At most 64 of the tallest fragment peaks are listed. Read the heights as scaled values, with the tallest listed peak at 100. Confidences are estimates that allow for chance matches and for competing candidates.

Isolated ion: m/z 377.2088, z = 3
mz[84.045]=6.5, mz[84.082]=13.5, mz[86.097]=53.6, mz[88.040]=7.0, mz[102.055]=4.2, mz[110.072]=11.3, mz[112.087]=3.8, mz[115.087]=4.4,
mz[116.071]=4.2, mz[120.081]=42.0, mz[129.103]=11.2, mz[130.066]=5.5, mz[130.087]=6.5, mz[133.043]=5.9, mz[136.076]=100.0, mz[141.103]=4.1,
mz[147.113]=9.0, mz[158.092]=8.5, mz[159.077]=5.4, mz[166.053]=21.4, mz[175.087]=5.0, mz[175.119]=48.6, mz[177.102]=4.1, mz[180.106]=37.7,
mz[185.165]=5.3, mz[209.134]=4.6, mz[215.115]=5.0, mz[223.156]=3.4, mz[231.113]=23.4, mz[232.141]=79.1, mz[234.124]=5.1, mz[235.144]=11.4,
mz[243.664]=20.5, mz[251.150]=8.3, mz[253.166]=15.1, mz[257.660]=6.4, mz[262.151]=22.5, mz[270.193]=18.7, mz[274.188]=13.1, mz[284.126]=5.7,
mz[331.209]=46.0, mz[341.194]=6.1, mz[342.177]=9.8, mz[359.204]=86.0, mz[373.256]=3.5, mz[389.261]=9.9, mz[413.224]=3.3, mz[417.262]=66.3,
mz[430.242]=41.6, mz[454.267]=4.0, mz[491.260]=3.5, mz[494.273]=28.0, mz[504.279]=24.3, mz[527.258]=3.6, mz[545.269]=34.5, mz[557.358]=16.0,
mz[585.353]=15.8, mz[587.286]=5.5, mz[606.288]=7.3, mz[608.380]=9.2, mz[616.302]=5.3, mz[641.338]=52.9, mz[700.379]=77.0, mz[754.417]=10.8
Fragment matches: 175.12 -> y1 | 262.15 -> y2 | 359.20 -> y3 | 180.11 -> y3++ | 430.24 -> y4 | 545.27 -> y5 | 616.30 -> y6 | 270.19 -> b2 | 417.26 -> b3 | 209.13 -> b3++ | 257.66 -> b4++ | 585.35 -> b5 | 700.38 -> b6 | 158.09 -> y1-NH3 | 341.19 -> y3-H2O | 342.18 -> y3-NH3 | 527.26 -> y5-H2O | 253.17 -> b2-NH3 | 557.36 -> a5 | 284.13 -> int. PAD | 86.10 -> immonium L/I | 88.04 -> immonium D | 112.09 -> immonium R-NH3 | 120.08 -> immonium F
Top candidate: LRFPADAPSR
How sure: almost certain, 99%
Competing matches: -
PTMs: none; Chemical formula: C50H80N16O14; Calculated monoisotopic mass: 1128.6040 Da; Explained intensity: 51%; Backbone bonds with an ion: 8 of 9; Observed mass: 1128.605 Da

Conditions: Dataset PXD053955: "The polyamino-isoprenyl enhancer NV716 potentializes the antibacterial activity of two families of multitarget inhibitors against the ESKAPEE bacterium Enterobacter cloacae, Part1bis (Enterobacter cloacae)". In terms of species, the sample is from Enterobacter cloacae. Experimental condition: strain: ATCC 23355; material: cell lysate; extract: streptavidin enrichment of click-labelled proteins. The peptides come from proteins digested with trypsin. Acquired on Q Exactive Plus. Peaks come from MaxQuant's processed lists, in which most multiply charged fragments are given as 1+.